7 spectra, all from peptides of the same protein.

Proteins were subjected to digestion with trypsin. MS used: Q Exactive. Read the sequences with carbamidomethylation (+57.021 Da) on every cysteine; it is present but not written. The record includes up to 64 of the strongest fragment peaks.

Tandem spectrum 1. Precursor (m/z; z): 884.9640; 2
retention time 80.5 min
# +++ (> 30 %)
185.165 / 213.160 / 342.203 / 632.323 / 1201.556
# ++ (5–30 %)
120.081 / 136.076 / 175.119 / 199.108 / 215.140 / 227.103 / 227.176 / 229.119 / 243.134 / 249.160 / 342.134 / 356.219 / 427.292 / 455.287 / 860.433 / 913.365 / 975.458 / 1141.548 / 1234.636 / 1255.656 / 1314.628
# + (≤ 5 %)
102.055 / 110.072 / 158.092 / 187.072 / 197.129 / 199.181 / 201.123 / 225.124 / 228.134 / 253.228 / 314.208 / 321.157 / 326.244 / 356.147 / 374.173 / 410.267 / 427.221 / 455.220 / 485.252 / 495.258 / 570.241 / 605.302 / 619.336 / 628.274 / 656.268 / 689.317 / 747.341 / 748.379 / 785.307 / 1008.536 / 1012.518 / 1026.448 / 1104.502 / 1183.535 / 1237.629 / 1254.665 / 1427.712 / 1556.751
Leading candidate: LVELIPEDIDFFYR (prob. 99%)
Fragment assignments: 102.055: imm E | 120.081: imm F | 136.076: imm Y | 158.092: y1-NH3 | 175.119: y1 | 185.165: a2 | 199.108: int PE-CO | 199.181: int LI-CO | 201.123: int VE-CO | 213.160: b2 | 215.140: int EL-CO | 225.124: int EL-H2O | 227.103: int PE | 227.176: int LI | 229.119: int VE | 243.134: int EL | 314.208: a3 | 321.157: y2-NH3 | 342.203: b3 | 356.219: int ELI | 427.292: a4 | 455.287: b4 | 485.252: y3 | 570.241: int PEDID | 632.323: y4 | 747.341: y5 | 860.433: y6 | 975.458: y7 | 1104.502: y8 | 1183.535: y9-H2O | 1201.556: y9 | 1314.628: y10 | 1427.712: y11 | 1556.751: y12

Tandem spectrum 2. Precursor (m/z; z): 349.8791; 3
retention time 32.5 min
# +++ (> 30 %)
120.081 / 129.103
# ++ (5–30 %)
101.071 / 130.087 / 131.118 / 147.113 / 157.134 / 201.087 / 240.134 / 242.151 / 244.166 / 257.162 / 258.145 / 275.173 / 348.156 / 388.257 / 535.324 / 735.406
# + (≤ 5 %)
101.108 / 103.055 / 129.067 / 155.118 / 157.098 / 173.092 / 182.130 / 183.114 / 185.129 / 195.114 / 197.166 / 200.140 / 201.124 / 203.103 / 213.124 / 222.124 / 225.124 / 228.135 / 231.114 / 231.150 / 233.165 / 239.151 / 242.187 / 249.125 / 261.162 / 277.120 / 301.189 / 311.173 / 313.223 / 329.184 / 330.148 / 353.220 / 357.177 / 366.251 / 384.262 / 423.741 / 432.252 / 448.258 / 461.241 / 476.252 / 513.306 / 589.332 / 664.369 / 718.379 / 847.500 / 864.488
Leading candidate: ALKAEFLQK (prob. 99%)
Fragment assignments: 101.071: imm Q | 101.108: imm K | 120.081: imm F | 129.103: y1-H2O | 130.087: y1-NH3 | 147.113: y1 | 157.134: a2 | 173.092: int AE-CO | 185.129: b2 | 200.140: int KA | 201.087: int AE | 233.165: int FL-CO | 242.151: int LQ | 242.187: int LK | 249.125: int EF-CO | 257.162: y2-H2O | 258.145: y2-NH3 | 261.162: int FL | 275.173: y2 | 277.120: int EF | 311.173: int KAE-H2O | 313.223: b3 | 329.184: int KAE | 330.148: int AEF-H2O | 348.156: int AEF | 366.251: b4-H2O | 384.262: b4 | 388.257: y3 | 423.741: y7-NH3++ | 432.252: y7++ | 461.241: int AEFL | 476.252: int KAEF | 513.306: b5 | 535.324: y4 | 664.369: y5 | 718.379: y6-NH3 | 735.406: y6

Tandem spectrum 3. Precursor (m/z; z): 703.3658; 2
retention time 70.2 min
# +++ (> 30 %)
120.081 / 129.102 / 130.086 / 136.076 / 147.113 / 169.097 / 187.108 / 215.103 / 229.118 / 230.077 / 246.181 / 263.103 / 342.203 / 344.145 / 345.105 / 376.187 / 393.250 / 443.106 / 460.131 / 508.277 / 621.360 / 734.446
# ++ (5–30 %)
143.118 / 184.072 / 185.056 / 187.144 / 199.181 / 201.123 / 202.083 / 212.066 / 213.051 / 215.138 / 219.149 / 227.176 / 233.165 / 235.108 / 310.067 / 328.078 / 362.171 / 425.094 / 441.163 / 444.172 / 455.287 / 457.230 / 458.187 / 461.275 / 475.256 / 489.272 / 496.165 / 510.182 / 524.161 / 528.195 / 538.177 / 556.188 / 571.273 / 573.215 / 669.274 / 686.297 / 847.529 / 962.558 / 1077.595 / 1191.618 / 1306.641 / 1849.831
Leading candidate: VDNDDLLIDFVK (prob. 99%)
Fragment assignments: 120.081: imm F | 129.102: y1-H2O | 130.086: y1-NH3 | 147.113: y1 | 187.108: a2 | 199.181: int LL-CO | 201.123: int DL-CO | 202.083: int DN-CO | 215.103: b2 | 227.176: int LL | 229.118: int DL | 230.077: int DN | 235.108: int DF-CO | 246.181: y2 | 263.103: int DF | 342.203: int DLL | 344.145: int DDL | 345.105: int DND | 362.171: int DFV | 376.187: int IDF | 393.250: y3 | 444.172: b4 | 455.287: int DLLI | 457.230: int DDLL | 458.187: int NDDL | 460.131: int DNDD | 475.256: int IDFV | 489.272: int LIDF | 508.277: y4 | 621.360: y5 | 734.446: y6 | 847.529: y7 | 962.558: y8 | 1191.618: y10 | 1306.641: y11

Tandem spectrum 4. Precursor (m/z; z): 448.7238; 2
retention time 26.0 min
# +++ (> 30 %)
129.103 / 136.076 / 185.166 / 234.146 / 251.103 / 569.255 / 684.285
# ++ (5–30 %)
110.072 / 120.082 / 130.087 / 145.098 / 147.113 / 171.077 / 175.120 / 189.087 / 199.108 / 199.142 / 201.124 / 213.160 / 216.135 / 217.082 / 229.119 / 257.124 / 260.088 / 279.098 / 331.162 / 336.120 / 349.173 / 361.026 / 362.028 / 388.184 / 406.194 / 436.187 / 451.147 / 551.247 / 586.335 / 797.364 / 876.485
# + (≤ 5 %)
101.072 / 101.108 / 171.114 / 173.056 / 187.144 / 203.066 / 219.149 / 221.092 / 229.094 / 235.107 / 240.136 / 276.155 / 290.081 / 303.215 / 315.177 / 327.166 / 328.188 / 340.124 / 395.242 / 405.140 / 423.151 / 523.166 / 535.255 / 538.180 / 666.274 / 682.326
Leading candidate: VLDYGDSK (prob. 99%)
Fragment assignments: 101.108: imm K | 129.103: y1-H2O | 130.087: y1-NH3 | 136.076: imm Y | 147.113: y1 | 173.056: int GD | 185.166: a2 | 201.124: int LD-CO | 203.066: int DS | 213.160: b2 | 216.135: y2-H2O | 221.092: int YG | 229.119: int LD | 234.146: y2 | 251.103: int DY-CO | 260.088: int GDS | 279.098: int DY | 328.188: b3 | 331.162: y3-H2O | 336.120: int DYG | 349.173: y3 | 388.184: y4-H2O | 406.194: y4 | 423.151: int YGDS | 451.147: int DYGD | 551.247: y5-H2O | 569.255: y5 | 666.274: y6-H2O | 684.285: y6 | 797.364: y7

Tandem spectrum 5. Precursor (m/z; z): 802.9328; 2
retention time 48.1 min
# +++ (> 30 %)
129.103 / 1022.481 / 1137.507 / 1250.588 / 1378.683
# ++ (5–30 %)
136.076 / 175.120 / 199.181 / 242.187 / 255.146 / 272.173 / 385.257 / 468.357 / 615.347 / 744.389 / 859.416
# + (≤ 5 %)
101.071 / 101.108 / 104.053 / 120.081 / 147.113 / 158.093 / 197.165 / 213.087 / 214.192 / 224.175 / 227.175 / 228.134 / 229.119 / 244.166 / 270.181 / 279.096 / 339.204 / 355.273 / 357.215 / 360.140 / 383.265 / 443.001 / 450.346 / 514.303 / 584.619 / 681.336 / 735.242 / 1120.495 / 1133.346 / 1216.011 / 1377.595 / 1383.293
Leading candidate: LIKIDYDETEIPR (prob. 99%)
Fragment assignments: 101.108: imm K | 136.076: imm Y | 158.093: y1-NH3 | 175.120: y1 | 199.181: a2 | 214.192: int IK-CO | 227.175: b2 | 229.119: int ID | 242.187: int IK | 255.146: y2-NH3 | 272.173: y2 | 279.096: int DY | 355.273: b3 | 357.215: int KID | 360.140: int ETE | 385.257: y3 | 450.346: b4-H2O | 468.357: b4 | 514.303: y4 | 615.347: y5 | 681.336: y11-NH3++ | 744.389: y6 | 859.416: y7 | 1022.481: y8 | 1120.495: y9-NH3 | 1137.507: y9 | 1250.588: y10 | 1378.683: y11

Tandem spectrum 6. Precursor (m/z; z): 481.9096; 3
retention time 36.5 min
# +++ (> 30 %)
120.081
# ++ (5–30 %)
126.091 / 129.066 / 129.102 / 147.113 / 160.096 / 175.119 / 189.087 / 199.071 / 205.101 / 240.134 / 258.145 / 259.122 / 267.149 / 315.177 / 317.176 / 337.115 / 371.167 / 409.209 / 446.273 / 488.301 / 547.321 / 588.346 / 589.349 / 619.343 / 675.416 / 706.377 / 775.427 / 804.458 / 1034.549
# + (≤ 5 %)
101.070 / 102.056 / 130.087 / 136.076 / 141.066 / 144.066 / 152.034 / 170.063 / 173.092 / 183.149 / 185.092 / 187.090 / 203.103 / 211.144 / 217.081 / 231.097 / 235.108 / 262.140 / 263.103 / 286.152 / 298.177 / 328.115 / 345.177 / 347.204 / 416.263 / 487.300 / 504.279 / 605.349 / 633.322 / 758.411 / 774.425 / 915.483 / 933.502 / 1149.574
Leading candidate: FFDTEEKTVTAR (prob. 99%)
Fragment assignments: 102.056: imm E | 120.081: imm F | 175.119: y1 | 267.149: a2 | 347.204: y3 | 446.273: y4 | 547.321: y5 | 675.416: y6 | 804.458: y7 | 915.483: y8-H2O | 933.502: y8 | 1034.549: y9 | 1149.574: y10

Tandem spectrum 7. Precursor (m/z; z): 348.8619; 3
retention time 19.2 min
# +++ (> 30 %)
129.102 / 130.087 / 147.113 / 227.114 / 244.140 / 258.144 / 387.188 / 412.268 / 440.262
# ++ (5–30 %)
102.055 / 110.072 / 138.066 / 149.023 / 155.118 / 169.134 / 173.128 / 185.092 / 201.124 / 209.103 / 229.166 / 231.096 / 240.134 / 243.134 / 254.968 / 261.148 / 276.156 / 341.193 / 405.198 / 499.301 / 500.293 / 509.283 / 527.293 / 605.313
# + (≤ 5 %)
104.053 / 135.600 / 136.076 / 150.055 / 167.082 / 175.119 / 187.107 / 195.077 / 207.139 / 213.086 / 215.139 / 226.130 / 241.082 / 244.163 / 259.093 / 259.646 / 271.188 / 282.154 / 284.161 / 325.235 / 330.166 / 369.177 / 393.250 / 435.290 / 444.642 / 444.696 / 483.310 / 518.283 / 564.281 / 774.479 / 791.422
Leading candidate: SRPVSIEEK (prob. 99%)
Fragment assignments: 102.055: imm E | 129.102: y1-H2O | 130.087: y1-NH3 | 147.113: y1 | 173.128: int SI-CO | 187.107: int VS | 201.124: int SI | 215.139: int IE-CO | 226.130: b2-H2O | 227.114: b2-NH3 | 231.096: int EE-CO | 241.082: int EE-H2O | 243.134: int IE | 244.140: b2 | 258.144: y2-H2O | 259.093: int EE | 259.646: y4++ | 276.156: y2 | 284.161: int PVS | 330.166: int SIE | 341.193: b3 | 387.188: y3-H2O | 405.198: y3 | 412.268: a4 | 440.262: b4 | 499.301: a5 | 509.283: b5-H2O | 518.283: y4 | 527.293: b5 | 605.313: y5

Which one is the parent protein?
Transcription elongation factor GreA (greA, A0A0B7GV08, Treponema phagedenis).

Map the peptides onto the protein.
VLDYGDSK (109-116), LIKIDYDETEIPR (141-153), LVELIPEDIDFFYR (195-208), VDNDDLLIDFVK (325-336), SRPVSIEEK (444-452), ALKAEFLQK (551-559), FFDTEEKTVTAR (725-736).

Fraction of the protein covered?
The coverage comes to 77 of 893 residues, or 9%.